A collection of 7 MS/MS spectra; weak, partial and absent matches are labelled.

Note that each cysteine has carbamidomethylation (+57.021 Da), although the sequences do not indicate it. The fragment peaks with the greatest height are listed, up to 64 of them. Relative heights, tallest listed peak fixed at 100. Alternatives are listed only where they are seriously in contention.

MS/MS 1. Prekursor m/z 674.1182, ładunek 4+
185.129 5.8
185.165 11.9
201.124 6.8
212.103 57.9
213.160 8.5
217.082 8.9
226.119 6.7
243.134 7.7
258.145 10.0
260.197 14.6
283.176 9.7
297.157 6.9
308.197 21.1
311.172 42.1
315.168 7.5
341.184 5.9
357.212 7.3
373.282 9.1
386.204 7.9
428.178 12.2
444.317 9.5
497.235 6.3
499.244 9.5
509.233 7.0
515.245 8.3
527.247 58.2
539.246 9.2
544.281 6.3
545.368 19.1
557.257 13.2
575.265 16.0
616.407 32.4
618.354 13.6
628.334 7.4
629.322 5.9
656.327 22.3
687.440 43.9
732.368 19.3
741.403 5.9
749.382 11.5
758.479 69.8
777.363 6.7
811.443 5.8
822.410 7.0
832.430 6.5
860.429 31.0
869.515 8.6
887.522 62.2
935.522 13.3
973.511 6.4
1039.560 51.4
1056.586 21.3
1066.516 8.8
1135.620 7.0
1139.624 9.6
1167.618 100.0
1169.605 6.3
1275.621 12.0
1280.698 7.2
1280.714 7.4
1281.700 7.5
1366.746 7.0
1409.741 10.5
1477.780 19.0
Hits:
- TDPNVPPIPPHATLDQIEAAATAILK 90%
Ions assigned:
185.129 5.8 (?)
185.165 11.9 (?)
201.124 6.8 (?)
212.103 57.9 (?)
213.160 8.5 (?)
217.082 8.9 (b2)
226.119 6.7 (?)
243.134 7.7 (?)
258.145 10.0 (?)
260.197 14.6 (y2)
283.176 9.7 (?)
297.157 6.9 (?)
308.197 21.1 (internal-PPI)
311.172 42.1 (internal-PNV)
315.168 7.5 (internal-AAAT)
341.184 5.9 (?)
357.212 7.3 (internal-ATAI)
373.282 9.1 (y3)
386.204 7.9 (?)
428.178 12.2 (b4)
444.317 9.5 (y4)
497.235 6.3 (?)
499.244 9.5 (?)
509.233 7.0 (b5-H2O)
515.245 8.3 (?)
527.247 58.2 (b5)
539.246 9.2 (?)
544.281 6.3 (?)
545.368 19.1 (y5)
557.257 13.2 (?)
575.265 16.0 (?)
616.407 32.4 (y6)
618.354 13.6 (?)
628.334 7.4 (?)
629.322 5.9 (?)
656.327 22.3 (?)
687.440 43.9 (y7)
732.368 19.3 (?)
741.403 5.9 (?)
749.382 11.5 (?)
758.479 69.8 (y8)
777.363 6.7 (?)
811.443 5.8 (?)
822.410 7.0 (?)
832.430 6.5 (?)
860.429 31.0 (?)
869.515 8.6 (y9-H2O)
887.522 62.2 (y9)
935.522 13.3 (?)
973.511 6.4 (?)
1039.560 51.4 (?)
1056.586 21.3 (?)
1066.516 8.8 (?)
1135.620 7.0 (?)
1139.624 9.6 (?)
1167.618 100.0 (?)
1169.605 6.3 (?)
1275.621 12.0 (?)
1280.698 7.2 (?)
1280.714 7.4 (?)
1281.700 7.5 (?)
1366.746 7.0 (?)
1409.741 10.5 (?)
1477.780 19.0 (?)

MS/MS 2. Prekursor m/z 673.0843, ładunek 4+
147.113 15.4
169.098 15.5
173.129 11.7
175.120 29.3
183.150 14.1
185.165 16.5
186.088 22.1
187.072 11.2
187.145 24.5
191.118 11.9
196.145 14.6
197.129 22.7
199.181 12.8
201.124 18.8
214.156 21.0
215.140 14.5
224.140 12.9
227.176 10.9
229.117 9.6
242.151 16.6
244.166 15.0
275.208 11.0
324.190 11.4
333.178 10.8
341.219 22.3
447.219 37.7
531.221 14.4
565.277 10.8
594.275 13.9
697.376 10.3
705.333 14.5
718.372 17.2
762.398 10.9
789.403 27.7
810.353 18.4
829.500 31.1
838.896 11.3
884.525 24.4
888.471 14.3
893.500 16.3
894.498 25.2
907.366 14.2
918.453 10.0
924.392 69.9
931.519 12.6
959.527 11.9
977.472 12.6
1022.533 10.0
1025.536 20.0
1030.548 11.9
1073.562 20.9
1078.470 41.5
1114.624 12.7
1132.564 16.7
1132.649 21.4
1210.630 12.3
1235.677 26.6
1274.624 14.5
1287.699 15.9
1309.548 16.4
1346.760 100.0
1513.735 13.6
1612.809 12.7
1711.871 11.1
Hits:
- RGHNETDNPGFTQPLMYDLIDKK 90%
Ions assigned:
147.113 15.4 (y1)
169.098 15.5 (?)
173.129 11.7 (?)
175.120 29.3 (?)
183.150 14.1 (?)
185.165 16.5 (?)
186.088 22.1 (?)
187.072 11.2 (?)
187.145 24.5 (?)
191.118 11.9 (?)
196.145 14.6 (?)
197.129 22.7 (?)
199.181 12.8 (?)
201.124 18.8 (?)
214.156 21.0 (?)
215.140 14.5 (?)
224.140 12.9 (?)
227.176 10.9 (?)
229.117 9.6 (?)
242.151 16.6 (?)
244.166 15.0 (?)
275.208 11.0 (y2)
324.190 11.4 (?)
333.178 10.8 (b3-H2O)
341.219 22.3 (?)
447.219 37.7 (b4-H2O)
531.221 14.4 (b10-NH3++)
565.277 10.8 (?)
594.275 13.9 (b5)
697.376 10.3 (?)
705.333 14.5 (?)
718.372 17.2 (?)
762.398 10.9 (?)
789.403 27.7 (?)
810.353 18.4 (b7)
829.500 31.1 (?)
838.896 11.3 (?)
884.525 24.4 (?)
888.471 14.3 (?)
893.500 16.3 (?)
894.498 25.2 (y7)
907.366 14.2 (b8-NH3)
918.453 10.0 (?)
924.392 69.9 (b8)
931.519 12.6 (?)
959.527 11.9 (?)
977.472 12.6 (?)
1022.533 10.0 (?)
1025.536 20.0 (y8)
1030.548 11.9 (?)
1073.562 20.9 (?)
1078.470 41.5 (b10)
1114.624 12.7 (?)
1132.564 16.7 (?)
1132.649 21.4 (?)
1210.630 12.3 (?)
1235.677 26.6 (y10)
1274.624 14.5 (?)
1287.699 15.9 (?)
1309.548 16.4 (b12-NH3)
1346.760 100.0 (?)
1513.735 13.6 (?)
1612.809 12.7 (?)
1711.871 11.1 (?)

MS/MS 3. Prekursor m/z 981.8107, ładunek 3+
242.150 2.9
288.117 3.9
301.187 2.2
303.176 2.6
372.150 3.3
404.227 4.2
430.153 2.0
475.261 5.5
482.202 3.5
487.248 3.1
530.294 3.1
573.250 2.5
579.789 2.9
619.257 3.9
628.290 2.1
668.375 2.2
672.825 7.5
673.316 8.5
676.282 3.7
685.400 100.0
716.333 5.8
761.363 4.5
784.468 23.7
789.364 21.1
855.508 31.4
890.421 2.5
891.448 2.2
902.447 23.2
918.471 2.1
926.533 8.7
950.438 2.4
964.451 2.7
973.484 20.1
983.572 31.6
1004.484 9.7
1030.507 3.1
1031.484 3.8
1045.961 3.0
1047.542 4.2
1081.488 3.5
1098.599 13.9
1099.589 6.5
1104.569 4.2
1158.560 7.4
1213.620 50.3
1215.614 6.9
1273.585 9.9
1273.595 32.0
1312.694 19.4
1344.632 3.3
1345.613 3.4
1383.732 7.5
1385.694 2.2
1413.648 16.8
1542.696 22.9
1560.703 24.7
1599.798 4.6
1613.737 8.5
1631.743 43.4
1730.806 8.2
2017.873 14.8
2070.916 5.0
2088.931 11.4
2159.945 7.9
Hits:
- SGAHEHGILAGQDASEAVDDGAAVPIATGAR 99%
Ions assigned:
242.150 2.9 (internal-LAG)
288.117 3.9 (internal-ASE)
301.187 2.2 (?)
303.176 2.6 (y3)
372.150 3.3 (internal-AGQD)
404.227 4.2 (y4)
430.153 2.0 (?)
475.261 5.5 (y5)
482.202 3.5 (b5)
487.248 3.1 (b10++)
530.294 3.1 (?)
573.250 2.5 (?)
579.789 2.9 (b12++)
619.257 3.9 (b6)
628.290 2.1 (b13-H2O++)
668.375 2.2 (y7-NH3)
672.825 7.5 (b14++)
673.316 8.5 (?)
676.282 3.7 (b7)
685.400 100.0 (y7)
716.333 5.8 (b15++)
761.363 4.5 (?)
784.468 23.7 (y8)
789.364 21.1 (b8)
855.508 31.4 (y9)
890.421 2.5 (?)
891.448 2.2 (?)
902.447 23.2 (b9)
918.471 2.1 (?)
926.533 8.7 (y10)
950.438 2.4 (?)
964.451 2.7 (?)
973.484 20.1 (b10)
983.572 31.6 (y11)
1004.484 9.7 (?)
1030.507 3.1 (b11)
1031.484 3.8 (?)
1045.961 3.0 (?)
1047.542 4.2 (?)
1081.488 3.5 (?)
1098.599 13.9 (y12)
1099.589 6.5 (?)
1104.569 4.2 (?)
1158.560 7.4 (b12)
1213.620 50.3 (y13)
1215.614 6.9 (?)
1273.585 9.9 (?)
1273.595 32.0 (b13)
1312.694 19.4 (y14)
1344.632 3.3 (b14)
1345.613 3.4 (?)
1383.732 7.5 (y15)
1385.694 2.2 (?)
1413.648 16.8 (b15-H2O)
1542.696 22.9 (b16-H2O)
1560.703 24.7 (b16)
1599.798 4.6 (y17)
1613.737 8.5 (b17-H2O)
1631.743 43.4 (b17)
1730.806 8.2 (b18)
2017.873 14.8 (b21)
2070.916 5.0 (b22-H2O)
2088.931 11.4 (b22)
2159.945 7.9 (b23)

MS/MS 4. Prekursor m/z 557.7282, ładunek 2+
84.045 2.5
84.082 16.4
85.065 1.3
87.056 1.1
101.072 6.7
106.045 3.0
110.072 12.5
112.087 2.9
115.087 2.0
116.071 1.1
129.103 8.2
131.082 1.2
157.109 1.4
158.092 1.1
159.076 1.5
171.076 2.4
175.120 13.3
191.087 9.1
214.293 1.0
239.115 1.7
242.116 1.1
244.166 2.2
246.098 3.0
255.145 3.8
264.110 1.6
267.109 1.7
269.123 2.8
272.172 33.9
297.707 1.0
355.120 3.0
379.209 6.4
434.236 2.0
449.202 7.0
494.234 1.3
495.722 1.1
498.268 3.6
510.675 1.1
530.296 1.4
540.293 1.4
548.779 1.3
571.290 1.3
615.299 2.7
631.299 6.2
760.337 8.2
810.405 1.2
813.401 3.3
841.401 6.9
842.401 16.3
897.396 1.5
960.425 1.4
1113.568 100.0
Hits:
- GCHEHDGFR 99%
Ions assigned:
84.045 2.5 (imm. E-H2O)
84.082 16.4 (?)
85.065 1.3 (?)
87.056 1.1 (?)
101.072 6.7 (?)
106.045 3.0 (?)
110.072 12.5 (imm. H)
112.087 2.9 (imm. R-NH3)
115.087 2.0 (?)
116.071 1.1 (?)
129.103 8.2 (?)
131.082 1.2 (?)
157.109 1.4 (y1-H2O)
158.092 1.1 (y1-NH3)
159.076 1.5 (?)
171.076 2.4 (?)
175.120 13.3 (y1)
191.087 9.1 (?)
214.293 1.0 (?)
239.115 1.7 (?)
242.116 1.1 (?)
244.166 2.2 (?)
246.098 3.0 (?)
255.145 3.8 (?)
264.110 1.6 (?)
267.109 1.7 (?)
269.123 2.8 (?)
272.172 33.9 (?)
297.707 1.0 (?)
355.120 3.0 (b3)
379.209 6.4 (y3)
434.236 2.0 (?)
449.202 7.0 (y7++)
494.234 1.3 (y4)
495.722 1.1 (?)
498.268 3.6 (?)
510.675 1.1 (?)
530.296 1.4 (?)
540.293 1.4 (?)
548.779 1.3 (?)
571.290 1.3 (?)
615.299 2.7 (?)
631.299 6.2 (y5)
760.337 8.2 (y6)
810.405 1.2 (?)
813.401 3.3 (?)
841.401 6.9 (?)
842.401 16.3 (?)
897.396 1.5 (y7)
960.425 1.4 (?)
1113.568 100.0 (?)

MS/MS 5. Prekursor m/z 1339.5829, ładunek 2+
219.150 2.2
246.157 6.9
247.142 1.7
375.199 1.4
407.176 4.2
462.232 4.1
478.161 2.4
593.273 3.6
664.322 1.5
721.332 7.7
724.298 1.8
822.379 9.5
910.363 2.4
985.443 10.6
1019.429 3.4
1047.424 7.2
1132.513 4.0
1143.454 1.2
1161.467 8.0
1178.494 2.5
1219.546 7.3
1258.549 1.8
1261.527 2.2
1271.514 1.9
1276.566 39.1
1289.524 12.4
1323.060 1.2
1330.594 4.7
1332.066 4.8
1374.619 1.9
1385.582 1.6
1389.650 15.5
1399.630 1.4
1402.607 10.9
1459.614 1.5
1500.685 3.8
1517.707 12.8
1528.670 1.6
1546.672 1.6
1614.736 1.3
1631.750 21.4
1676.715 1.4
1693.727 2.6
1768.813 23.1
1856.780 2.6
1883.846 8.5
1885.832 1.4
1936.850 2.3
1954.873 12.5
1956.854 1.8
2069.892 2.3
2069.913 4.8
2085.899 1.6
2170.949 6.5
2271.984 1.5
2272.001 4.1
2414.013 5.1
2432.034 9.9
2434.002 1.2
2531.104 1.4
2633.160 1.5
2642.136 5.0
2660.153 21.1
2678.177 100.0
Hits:
- FVCTTDADHNQIGSFYTGAMSEAR 99%
Ions assigned:
219.150 2.2 (a2)
246.157 6.9 (y2)
247.142 1.7 (b2)
375.199 1.4 (y3)
407.176 4.2 (b3)
462.232 4.1 (y4)
478.161 2.4 (internal-CTTD)
593.273 3.6 (y5)
664.322 1.5 (?)
721.332 7.7 (y7)
724.298 1.8 (b6)
822.379 9.5 (y8)
910.363 2.4 (b8)
985.443 10.6 (y9)
1019.429 3.4 (a9)
1047.424 7.2 (b9)
1132.513 4.0 (y10)
1143.454 1.2 (b10-H2O)
1161.467 8.0 (b10)
1178.494 2.5 (?)
1219.546 7.3 (y11)
1258.549 1.8 (y12-H2O)
1261.527 2.2 (a11)
1271.514 1.9 (b11-H2O)
1276.566 39.1 (y12)
1289.524 12.4 (b11)
1323.060 1.2 (?)
1330.594 4.7 (parent-H2O++)
1332.066 4.8 (?)
1374.619 1.9 (a12)
1385.582 1.6 (b12-NH3)
1389.650 15.5 (y13)
1399.630 1.4 (?)
1402.607 10.9 (b12)
1459.614 1.5 (?)
1500.685 3.8 (y14-NH3)
1517.707 12.8 (y14)
1528.670 1.6 (?)
1546.672 1.6 (b14)
1614.736 1.3 (y15-NH3)
1631.750 21.4 (y15)
1676.715 1.4 (b15-NH3)
1693.727 2.6 (b15)
1768.813 23.1 (y16)
1856.780 2.6 (b16)
1883.846 8.5 (y17)
1885.832 1.4 (?)
1936.850 2.3 (y18-H2O)
1954.873 12.5 (y18)
1956.854 1.8 (?)
2069.892 2.3 (y19)
2069.913 4.8 (?)
2085.899 1.6 (b19)
2170.949 6.5 (y20)
2271.984 1.5 (?)
2272.001 4.1 (y21)
2414.013 5.1 (y22-H2O)
2432.034 9.9 (y22)
2434.002 1.2 (?)
2531.104 1.4 (y23)
2633.160 1.5 (?)
2642.136 5.0 (?)
2660.153 21.1 (?)
2678.177 100.0 (parent)

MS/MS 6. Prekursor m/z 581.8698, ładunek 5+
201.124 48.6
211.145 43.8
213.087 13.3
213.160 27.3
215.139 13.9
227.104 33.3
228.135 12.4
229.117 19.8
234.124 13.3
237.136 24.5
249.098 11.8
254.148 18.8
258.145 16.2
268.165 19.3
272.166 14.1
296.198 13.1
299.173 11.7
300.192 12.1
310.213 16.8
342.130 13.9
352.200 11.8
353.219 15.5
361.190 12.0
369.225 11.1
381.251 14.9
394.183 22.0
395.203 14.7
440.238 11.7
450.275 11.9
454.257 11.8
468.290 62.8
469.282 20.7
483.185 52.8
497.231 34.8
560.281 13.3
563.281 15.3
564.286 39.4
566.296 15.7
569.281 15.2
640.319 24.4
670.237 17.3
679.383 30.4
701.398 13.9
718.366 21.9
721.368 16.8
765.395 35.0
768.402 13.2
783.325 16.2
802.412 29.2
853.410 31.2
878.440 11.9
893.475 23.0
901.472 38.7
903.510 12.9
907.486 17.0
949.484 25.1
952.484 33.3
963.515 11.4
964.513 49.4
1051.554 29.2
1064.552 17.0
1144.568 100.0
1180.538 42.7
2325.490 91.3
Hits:
- VHQFDKVEMFSYVDPEDAQAEHQR 60%
Ions assigned:
201.124 48.6 (?)
211.145 43.8 (?)
213.087 13.3 (?)
213.160 27.3 (?)
215.139 13.9 (?)
227.104 33.3 (?)
228.135 12.4 (?)
229.117 19.8 (?)
234.124 13.3 (?)
237.136 24.5 (b2)
249.098 11.8 (?)
254.148 18.8 (?)
258.145 16.2 (?)
268.165 19.3 (?)
272.166 14.1 (?)
296.198 13.1 (?)
299.173 11.7 (?)
300.192 12.1 (?)
310.213 16.8 (?)
342.130 13.9 (?)
352.200 11.8 (?)
353.219 15.5 (?)
361.190 12.0 (?)
369.225 11.1 (?)
381.251 14.9 (?)
394.183 22.0 (y10+++)
395.203 14.7 (?)
440.238 11.7 (y3)
450.275 11.9 (?)
454.257 11.8 (?)
468.290 62.8 (?)
469.282 20.7 (?)
483.185 52.8 (?)
497.231 34.8 (?)
560.281 13.3 (?)
563.281 15.3 (?)
564.286 39.4 (?)
566.296 15.7 (?)
569.281 15.2 (y4)
640.319 24.4 (y5)
670.237 17.3 (?)
679.383 30.4 (?)
701.398 13.9 (?)
718.366 21.9 (?)
721.368 16.8 (?)
765.395 35.0 (?)
768.402 13.2 (?)
783.325 16.2 (?)
802.412 29.2 (?)
853.410 31.2 (?)
878.440 11.9 (?)
893.475 23.0 (?)
901.472 38.7 (?)
903.510 12.9 (?)
907.486 17.0 (?)
949.484 25.1 (?)
952.484 33.3 (?)
963.515 11.4 (?)
964.513 49.4 (?)
1051.554 29.2 (?)
1064.552 17.0 (?)
1144.568 100.0 (?)
1180.538 42.7 (y10)
2325.490 91.3 (?)

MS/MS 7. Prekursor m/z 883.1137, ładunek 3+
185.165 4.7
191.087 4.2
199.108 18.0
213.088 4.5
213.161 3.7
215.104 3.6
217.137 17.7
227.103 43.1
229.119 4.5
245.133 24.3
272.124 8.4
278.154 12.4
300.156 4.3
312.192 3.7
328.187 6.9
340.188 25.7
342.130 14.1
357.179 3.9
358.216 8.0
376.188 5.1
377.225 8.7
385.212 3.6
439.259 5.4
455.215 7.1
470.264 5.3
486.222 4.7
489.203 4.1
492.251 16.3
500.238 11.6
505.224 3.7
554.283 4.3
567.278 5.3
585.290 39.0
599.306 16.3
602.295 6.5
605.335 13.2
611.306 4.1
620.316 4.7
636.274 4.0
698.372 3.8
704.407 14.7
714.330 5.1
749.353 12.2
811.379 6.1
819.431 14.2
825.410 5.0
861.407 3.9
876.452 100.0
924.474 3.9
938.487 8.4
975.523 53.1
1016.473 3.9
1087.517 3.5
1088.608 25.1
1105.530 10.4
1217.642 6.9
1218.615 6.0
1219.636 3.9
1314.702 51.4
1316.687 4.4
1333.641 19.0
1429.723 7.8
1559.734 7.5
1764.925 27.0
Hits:
- LMLFDEPTSALDPELVGDVLDVMK 99%
Ions assigned:
185.165 4.7 (internal-LV-CO)
191.087 4.2 (?)
199.108 18.0 (internal-PT)
213.088 4.5 (internal-DP)
213.161 3.7 (internal-LV)
215.104 3.6 (internal-DV)
217.137 17.7 (a2)
227.103 43.1 (internal-EP)
229.119 4.5 (internal-LD)
245.133 24.3 (b2)
272.124 8.4 (internal-VGD)
278.154 12.4 (y2)
300.156 4.3 (internal-ALD)
312.192 3.7 (?)
328.187 6.9 (internal-DVL)
340.188 25.7 (internal-PEL)
342.130 14.1 (internal-DEP)
357.179 3.9 (internal-PTSA)
358.216 8.0 (b3)
376.188 5.1 (internal-LFD)
377.225 8.7 (y3)
385.212 3.6 (internal-LVGD)
439.259 5.4 (internal-PELV)
455.215 7.1 (internal-LDPE)
470.264 5.3 (internal-PTSAL)
486.222 4.7 (?)
489.203 4.1 (internal-FDEP)
492.251 16.3 (y4)
500.238 11.6 (?)
505.224 3.7 (?)
554.283 4.3 (?)
567.278 5.3 (?)
585.290 39.0 (internal-PTSALD)
599.306 16.3 (?)
602.295 6.5 (?)
605.335 13.2 (y5)
611.306 4.1 (internal-PELVGD)
620.316 4.7 (b5)
636.274 4.0 (?)
698.372 3.8 (?)
704.407 14.7 (y6)
714.330 5.1 (?)
749.353 12.2 (b6)
811.379 6.1 (?)
819.431 14.2 (y7)
825.410 5.0 (?)
861.407 3.9 (?)
876.452 100.0 (y8)
924.474 3.9 (?)
938.487 8.4 (?)
975.523 53.1 (y9)
1016.473 3.9 (b9-H2O)
1087.517 3.5 (b10-H2O)
1088.608 25.1 (y10)
1105.530 10.4 (b10)
1217.642 6.9 (y11)
1218.615 6.0 (b11)
1219.636 3.9 (?)
1314.702 51.4 (y12)
1316.687 4.4 (?)
1333.641 19.0 (b12)
1429.723 7.8 (y13)
1559.734 7.5 (b14)
1764.925 27.0 (?)

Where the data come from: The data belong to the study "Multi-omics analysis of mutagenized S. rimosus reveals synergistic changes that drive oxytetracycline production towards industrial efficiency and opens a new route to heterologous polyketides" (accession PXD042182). Sample origin: Streptomyces rimosus subsp. rimosus. Proteins were cut into peptides with trypsin. Source instrument: Q Exactive HF. Multiply charged fragments may be listed at their singly charged m/z, since the data were charge-deconvoluted.